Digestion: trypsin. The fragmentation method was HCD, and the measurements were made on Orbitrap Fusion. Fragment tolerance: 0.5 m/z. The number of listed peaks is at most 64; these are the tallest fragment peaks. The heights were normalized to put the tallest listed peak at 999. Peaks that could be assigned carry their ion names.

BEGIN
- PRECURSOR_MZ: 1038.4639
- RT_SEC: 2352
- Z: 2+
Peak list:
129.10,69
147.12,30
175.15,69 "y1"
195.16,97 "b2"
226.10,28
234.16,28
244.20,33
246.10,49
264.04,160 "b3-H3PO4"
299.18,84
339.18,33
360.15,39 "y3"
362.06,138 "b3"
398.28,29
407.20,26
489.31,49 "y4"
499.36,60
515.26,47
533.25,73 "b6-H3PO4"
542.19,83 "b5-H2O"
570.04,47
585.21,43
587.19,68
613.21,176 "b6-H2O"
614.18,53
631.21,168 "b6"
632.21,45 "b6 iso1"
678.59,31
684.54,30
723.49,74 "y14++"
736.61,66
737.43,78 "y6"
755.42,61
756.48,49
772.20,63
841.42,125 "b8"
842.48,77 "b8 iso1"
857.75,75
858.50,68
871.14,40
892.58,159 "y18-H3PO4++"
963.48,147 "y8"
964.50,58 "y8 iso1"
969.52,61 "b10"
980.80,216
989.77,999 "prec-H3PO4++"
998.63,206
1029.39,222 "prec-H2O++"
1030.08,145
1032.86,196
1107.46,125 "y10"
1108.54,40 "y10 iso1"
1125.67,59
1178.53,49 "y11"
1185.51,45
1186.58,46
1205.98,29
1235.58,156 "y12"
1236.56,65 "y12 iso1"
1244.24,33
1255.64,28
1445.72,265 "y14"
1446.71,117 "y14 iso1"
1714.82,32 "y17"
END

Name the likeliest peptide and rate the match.
HGS(ph)PTAPIGAGSPEFTEQGR (very strong)